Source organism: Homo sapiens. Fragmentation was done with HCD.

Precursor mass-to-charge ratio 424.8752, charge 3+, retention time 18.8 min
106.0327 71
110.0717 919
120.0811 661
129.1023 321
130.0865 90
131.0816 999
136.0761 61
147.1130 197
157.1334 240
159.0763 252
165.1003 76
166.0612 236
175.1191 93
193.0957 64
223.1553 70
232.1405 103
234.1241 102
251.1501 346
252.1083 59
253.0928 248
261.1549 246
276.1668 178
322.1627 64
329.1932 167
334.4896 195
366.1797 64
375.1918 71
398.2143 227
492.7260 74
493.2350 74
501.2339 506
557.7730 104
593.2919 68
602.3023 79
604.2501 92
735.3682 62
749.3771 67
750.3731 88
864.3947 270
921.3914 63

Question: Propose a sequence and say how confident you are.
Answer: SAIHDFGFHNK
Est. probability: 99%

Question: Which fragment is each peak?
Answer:
- 147.1130: y1
- 261.1549: y2
- 131.0816: y2^2
- 398.2143: y3
- 602.3023: y5
- 749.3771: y6
- 375.1918: y6^2
- 864.3947: y7
- 501.2339: y8^2
- 334.4896: y8^3
- 557.7730: y9^2
- 593.2919: y10^2
- 159.0763: b2
- 129.1023: y1-H2O
- 130.0865: y1-NH3
- 492.7260: y8-NH3^2
- 223.1553: int(IH-CO)
- 251.1501: int(IH)
- 252.1083: int(HN)
- 253.0928: int(HD)
- 366.1797: int(IHD)
- 110.0717: imm(H)
- 120.0811: imm(F)